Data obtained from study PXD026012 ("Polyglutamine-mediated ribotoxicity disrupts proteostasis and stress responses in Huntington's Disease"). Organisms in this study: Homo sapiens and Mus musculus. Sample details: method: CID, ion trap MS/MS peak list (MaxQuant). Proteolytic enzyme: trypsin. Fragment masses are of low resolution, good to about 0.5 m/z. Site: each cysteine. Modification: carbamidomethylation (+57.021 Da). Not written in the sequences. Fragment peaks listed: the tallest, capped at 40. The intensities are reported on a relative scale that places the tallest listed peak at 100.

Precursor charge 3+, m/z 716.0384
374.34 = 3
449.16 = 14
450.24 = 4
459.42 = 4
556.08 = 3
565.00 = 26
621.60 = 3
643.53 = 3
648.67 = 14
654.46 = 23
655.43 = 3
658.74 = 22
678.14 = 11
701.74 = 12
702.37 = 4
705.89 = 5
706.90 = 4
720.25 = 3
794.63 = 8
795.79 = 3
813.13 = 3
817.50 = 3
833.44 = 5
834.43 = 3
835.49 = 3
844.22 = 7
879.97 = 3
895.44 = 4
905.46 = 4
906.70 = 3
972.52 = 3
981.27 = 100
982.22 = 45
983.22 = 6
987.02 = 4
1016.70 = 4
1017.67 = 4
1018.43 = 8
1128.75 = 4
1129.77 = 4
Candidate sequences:
#1 (+43.01)-AAPCIYWLPLTDSQIVQK (prob. 0.85)
Error: +0.2 ppm; Intensity explained: 40%; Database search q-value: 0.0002; Protein: Apoptotic chromatin condensation inducer in the nucleus (ACIN1, Q9UKV3); Location: 1220-1237; Species: Homo sapiens
Interpreted peaks:
374.34 = 3 (y3)
449.16 = 14 (unassigned)
450.24 = 4 (unassigned)
459.42 = 4 (unassigned)
556.08 = 3 (unassigned)
565.00 = 26 (y10^2)
621.60 = 3 (y11^2)
643.53 = 3 (unassigned)
648.67 = 14 (unassigned)
654.46 = 23 (unassigned)
655.43 = 3 (unassigned)
658.74 = 22 (unassigned)
678.14 = 11 (unassigned)
701.74 = 12 (unassigned)
702.37 = 4 (y6)
705.89 = 5 (unassigned)
706.90 = 4 (unassigned)
720.25 = 3 (unassigned)
794.63 = 8 (unassigned)
795.79 = 3 (unassigned)
813.13 = 3 (unassigned)
817.50 = 3 (y7)
833.44 = 5 (unassigned)
834.43 = 3 (unassigned)
835.49 = 3 (unassigned)
844.22 = 7 (unassigned)
879.97 = 3 (unassigned)
895.44 = 4 (unassigned)
905.46 = 4 (b7)
906.70 = 3 (unassigned)
972.52 = 3 (unassigned)
981.27 = 100 (y16^2)
982.22 = 45 (unassigned)
983.22 = 6 (unassigned)
987.02 = 4 (unassigned)
1016.70 = 4 (y17^2)
1017.67 = 4 (unassigned)
1018.43 = 8 (b8)
1128.75 = 4 (y10)
1129.77 = 4 (unassigned)